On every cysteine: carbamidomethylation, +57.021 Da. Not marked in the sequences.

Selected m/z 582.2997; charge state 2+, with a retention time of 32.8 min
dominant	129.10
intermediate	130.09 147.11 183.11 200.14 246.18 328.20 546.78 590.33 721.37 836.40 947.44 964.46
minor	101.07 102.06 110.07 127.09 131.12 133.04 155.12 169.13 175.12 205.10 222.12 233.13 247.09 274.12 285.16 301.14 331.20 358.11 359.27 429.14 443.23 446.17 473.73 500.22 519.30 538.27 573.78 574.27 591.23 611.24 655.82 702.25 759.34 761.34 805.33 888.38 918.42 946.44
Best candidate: AKQDMACLVK
How sure: very strong
PTMs: only the fixed ones | Molecular formula: C48H86N14O15S2 | Mass error: +0.9 ppm | Cleavages seen: 9 of 9 | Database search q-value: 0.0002
Marked peaks: 101.07 = Imm-Q; 129.10 = y1-H2O; 130.09 = y1-NH3; 133.04 = Imm-C(cam); 147.11 = y1; 183.11 = b2-NH3; 200.14 = b2; 246.18 = y2; 274.12 = int(CL); 328.20 = b3; 359.27 = y3; 443.23 = b4; 446.17 = int(QDMA); 473.73 = y8-H2O²⁺; 519.30 = y4; 538.27 = y9-NH3²⁺; 546.78 = y9²⁺; 573.78 = parent-NH3²⁺; 590.33 = y5; 721.37 = y6; 805.33 = b7; 836.40 = y7; 918.42 = b8; 946.44 = y8-H2O; 947.44 = y8-NH3; 964.46 = y8

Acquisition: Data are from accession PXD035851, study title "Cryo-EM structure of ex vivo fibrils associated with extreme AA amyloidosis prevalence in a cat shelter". Organism(s): Felis catus. Conditions of this sample: strain: domestic short hair; material: kidney; health: AA amyloidosis with renal failure; setting: animal shelter. The protease used was trypsin. Acquisition details: instrument Q Exactive, fragmentation HCD.